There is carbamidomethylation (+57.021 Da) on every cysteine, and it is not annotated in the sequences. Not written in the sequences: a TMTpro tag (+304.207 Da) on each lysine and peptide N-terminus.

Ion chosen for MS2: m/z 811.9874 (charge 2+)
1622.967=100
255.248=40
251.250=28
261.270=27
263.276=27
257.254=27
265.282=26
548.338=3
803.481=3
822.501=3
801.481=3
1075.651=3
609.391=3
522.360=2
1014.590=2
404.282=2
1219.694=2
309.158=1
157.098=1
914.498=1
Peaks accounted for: y(2) +AK 522.360, y(3) +S 609.391, y(5) +NV 822.501, y(8) +PGV 1075.651, y(10) +GS 1219.694, b(1) +V 404.282, b(3) +GS 548.338, b(6) +PGV 801.481, b(8) +NV 1014.590, prec-NH3(2+) 803.481, prec 1622.967
Match: VGSPGVNVSAK
Probability correct: 90%
Modifications: only the fixed ones | Chemical formula: C59[13C]14H125N15[15N]4O21 | Monoisotopic mass: 1621.9649 Da | Matched intensity: 41% | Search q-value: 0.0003 | Precursor neutral mass: 1621.960 Da | Stretches of unproven order: G2-S3, P4-V6, N7-V8, A10-K11

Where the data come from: Taxon: Cricetulus griseus. Protein digestion was performed with trypsin. The measurements were made on timsTOF Pro.